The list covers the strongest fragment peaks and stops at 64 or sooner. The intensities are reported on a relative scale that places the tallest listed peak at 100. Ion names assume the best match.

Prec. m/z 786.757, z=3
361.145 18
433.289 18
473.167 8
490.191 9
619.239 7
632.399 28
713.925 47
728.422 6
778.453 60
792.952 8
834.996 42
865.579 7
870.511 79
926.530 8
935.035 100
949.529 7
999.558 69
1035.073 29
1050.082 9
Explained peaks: y7 = 865.579, y7²⁺ = 433.289, y11²⁺ = 632.399, y12²⁺ = 713.925, y13²⁺ = 778.453, y14²⁺ = 834.996, y15²⁺ = 870.511, y16²⁺ = 935.035, y17²⁺ = 999.558, y18²⁺ = 1035.073, b3 = 361.145, b4 = 490.191, b5 = 619.239, y16-NH3²⁺ = 926.530, b4-NH3 = 473.167
Likeliest peptide: [Formyl]-FNAEEAIEYGLIDKIVRPPR (confidence 0.35)

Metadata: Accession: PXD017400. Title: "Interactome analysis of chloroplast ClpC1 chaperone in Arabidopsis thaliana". The sample material stems from Arabidopsis thaliana. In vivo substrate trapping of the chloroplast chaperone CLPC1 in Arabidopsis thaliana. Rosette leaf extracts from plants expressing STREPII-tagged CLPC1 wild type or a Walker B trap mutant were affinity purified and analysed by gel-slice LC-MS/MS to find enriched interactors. The sample: material: rosette leaf, StrepTactin affinity eluate. Digested with trypsin. Instrument of acquisition: Q Exactive.